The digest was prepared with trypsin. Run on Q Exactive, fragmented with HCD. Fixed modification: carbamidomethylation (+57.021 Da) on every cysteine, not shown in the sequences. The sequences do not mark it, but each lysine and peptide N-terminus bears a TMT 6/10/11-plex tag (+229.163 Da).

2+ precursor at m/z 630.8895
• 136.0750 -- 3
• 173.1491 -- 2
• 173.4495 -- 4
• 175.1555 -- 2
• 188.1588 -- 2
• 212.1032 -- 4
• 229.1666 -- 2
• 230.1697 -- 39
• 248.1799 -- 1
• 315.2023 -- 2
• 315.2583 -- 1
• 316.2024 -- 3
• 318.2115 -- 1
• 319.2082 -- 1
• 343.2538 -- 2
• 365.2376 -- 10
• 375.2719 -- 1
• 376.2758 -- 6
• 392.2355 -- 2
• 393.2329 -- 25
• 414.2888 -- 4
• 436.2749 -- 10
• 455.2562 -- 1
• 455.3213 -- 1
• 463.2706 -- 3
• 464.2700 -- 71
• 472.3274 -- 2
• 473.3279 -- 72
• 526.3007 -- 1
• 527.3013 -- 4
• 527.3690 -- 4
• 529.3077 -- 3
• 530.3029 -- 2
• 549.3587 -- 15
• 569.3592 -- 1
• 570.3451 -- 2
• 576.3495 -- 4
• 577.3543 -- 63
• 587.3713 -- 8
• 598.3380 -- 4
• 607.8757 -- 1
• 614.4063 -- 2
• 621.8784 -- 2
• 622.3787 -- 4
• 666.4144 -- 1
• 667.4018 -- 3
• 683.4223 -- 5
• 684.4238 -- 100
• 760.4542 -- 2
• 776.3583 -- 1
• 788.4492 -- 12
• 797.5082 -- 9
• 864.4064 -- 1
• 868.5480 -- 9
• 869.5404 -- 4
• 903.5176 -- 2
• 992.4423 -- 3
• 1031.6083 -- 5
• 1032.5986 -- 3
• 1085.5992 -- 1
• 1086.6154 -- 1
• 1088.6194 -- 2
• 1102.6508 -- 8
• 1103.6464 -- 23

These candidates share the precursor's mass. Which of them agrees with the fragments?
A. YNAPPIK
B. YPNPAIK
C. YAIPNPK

Choose C, YAIPNPK. b and y ion matches: 3 for A, 3 for B and 10 for C.

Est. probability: 99%
Identified fragments:
136.0750: imm(Y)
212.1032: internal PN
230.1697: cleaved tag
365.2376: a1
376.2758: y1
393.2329: b1
436.2749: a2
455.3213: y2-H2O
464.2700: b2
473.3279: y2
549.3587: a3
569.3592: y3-H2O
570.3451: y3-NH3
577.3543: b3
587.3713: y3
621.8784: p-H2O²⁺
622.3787: p-NH3²⁺
666.4144: y4-H2O
667.4018: y4-NH3
684.4238: y4
760.4542: a5
788.4492: b5
797.5082: y5
868.5480: y6